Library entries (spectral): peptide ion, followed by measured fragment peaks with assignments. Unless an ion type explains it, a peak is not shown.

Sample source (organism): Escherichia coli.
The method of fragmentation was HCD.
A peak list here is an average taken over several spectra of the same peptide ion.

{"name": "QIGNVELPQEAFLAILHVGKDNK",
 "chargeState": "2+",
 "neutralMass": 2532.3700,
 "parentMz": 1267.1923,
 "ions": [[1779.982, 100, "y16"], [1258.686, 78, "precursor-NH3^2+"], [495.256, 60, "b5-NH3"], [624.300, 34, "b6-NH3"], [1258.188, 34, "precursor-H2O^2+"], [797.428, 32, "y7"], [561.301, 25, "y5"], [910.514, 24, "y8"], [737.389, 21, "b7-NH3"], [890.492, 20, "y16^2+"], [396.187, 18, "b4-NH3"], [641.328, 16, "b6"], [1094.640, 16, "y10"], [754.409, 16, "b7"], [1023.604, 16, "y9"], [1893.071, 15, "y17"], [660.370, 14, "y6"], [2022.096, 14, "y18"], [1425.835, 13, "y13"], [1894.045, 13, "y17 isotope"], [736.400, 12, "b7-H2O"], [623.313, 12, "b6-H2O"], [1762.953, 11, "y16-NH3"], [1354.788, 11, "y12"], [214.155, 11, "a2"], [261.155, 10, "y2"], [226.119, 10, "int PQ"], [242.150, 10, "b2"], [1207.730, 10, "y11"], [1146.625, 9, "y21^2+"], [355.161, 8, "int PQE"]]}
Confidence: very strong

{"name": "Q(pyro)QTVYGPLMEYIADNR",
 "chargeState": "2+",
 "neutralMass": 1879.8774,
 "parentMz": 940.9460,
 "ions": [[1278.619, 100, "y11"], [1441.682, 67, "y12"], [341.146, 66, "b3"], [440.215, 51, "b4"], [323.136, 50, "b3-H2O"], [289.163, 49, "y2"], [422.204, 44, "b4-H2O"], [1221.597, 43, "y10"], [412.220, 28, "a4"], [880.417, 28, "y7"], [1011.458, 26, "y8"], [751.375, 25, "y6"], [475.227, 25, "y4"], [240.098, 16, "b2"], [173.129, 14, "int TV-CO"], [588.312, 14, "y5"], [136.076, 13, "imm(Y)"], [175.120, 11, "y1"], [404.190, 10, "y3"], [603.277, 10, "b5"], [660.299, 8, "b6"], [183.150, 8, "int PL-CO"], [611.301, 8, "y10^2+"], [211.145, 7, "int PL"], [201.124, 7, "int TV"], [1124.547, 6, "y9"], [313.152, 5, "a3"], [1261.601, 5, "y11-NH3"], [318.146, 5, "int YGP"], [268.166, 4, "int GPL"], [471.228, 4, "int PLME"], [272.135, 4, "y2-NH3"], [870.437, 4, "b8"], [747.384, 4, "int PLMEYI"], [300.156, 4, "int IAD"], [212.104, 4, "a2"], [155.082, 3, "int GP"], [431.231, 3, "int YGPL"], [1260.610, 3, "y11-H2O"], [1424.665, 3, "y12-NH3"], [183.113, 3, "int TV-H2O"], [185.129, 3, "int IA"], [222.088, 3, "b2-H2O"]]}
Confidence: very strong